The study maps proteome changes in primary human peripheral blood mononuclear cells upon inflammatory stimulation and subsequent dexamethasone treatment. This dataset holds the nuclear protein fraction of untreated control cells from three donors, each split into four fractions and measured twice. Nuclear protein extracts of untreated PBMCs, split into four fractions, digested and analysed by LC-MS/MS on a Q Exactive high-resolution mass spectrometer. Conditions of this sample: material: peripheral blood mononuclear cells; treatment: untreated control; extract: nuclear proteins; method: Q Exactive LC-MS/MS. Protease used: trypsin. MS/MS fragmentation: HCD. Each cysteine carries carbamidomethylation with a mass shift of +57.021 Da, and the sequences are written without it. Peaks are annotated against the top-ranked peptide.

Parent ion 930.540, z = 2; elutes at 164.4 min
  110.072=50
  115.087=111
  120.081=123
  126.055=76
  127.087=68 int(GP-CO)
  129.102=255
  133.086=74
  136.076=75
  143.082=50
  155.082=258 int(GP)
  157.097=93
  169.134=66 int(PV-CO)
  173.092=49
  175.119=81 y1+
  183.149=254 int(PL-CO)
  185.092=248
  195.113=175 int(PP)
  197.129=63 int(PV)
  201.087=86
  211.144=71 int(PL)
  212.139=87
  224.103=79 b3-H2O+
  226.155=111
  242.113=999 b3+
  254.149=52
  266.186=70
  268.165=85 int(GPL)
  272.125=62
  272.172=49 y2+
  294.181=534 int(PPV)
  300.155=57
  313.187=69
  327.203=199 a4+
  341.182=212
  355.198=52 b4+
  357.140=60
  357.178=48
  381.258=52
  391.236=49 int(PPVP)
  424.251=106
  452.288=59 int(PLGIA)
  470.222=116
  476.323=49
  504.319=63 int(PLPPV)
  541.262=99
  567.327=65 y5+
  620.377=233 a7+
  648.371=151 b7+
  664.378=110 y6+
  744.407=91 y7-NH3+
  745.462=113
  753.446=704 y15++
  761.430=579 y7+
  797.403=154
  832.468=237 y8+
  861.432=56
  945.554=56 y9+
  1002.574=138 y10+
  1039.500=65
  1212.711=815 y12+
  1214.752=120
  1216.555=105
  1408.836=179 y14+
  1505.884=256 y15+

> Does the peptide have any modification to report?
No, there is none to report.

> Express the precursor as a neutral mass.
The value is 1859.065 Da, the product of (m/z − 1.00728) and 2.

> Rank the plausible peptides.
SGPLPPVPLGIAPPPPTPR - very high

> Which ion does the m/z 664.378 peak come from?
At m/z 664.378 the ion is y6+, which denotes the last 6 residues (PPPTPR), charge 1+.

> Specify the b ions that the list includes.
b3, b4 and b7.

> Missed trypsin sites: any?
No missed sites.

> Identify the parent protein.
Actin nucleation-promoting factor WAS (WAS, P42768), residues 339 to 357.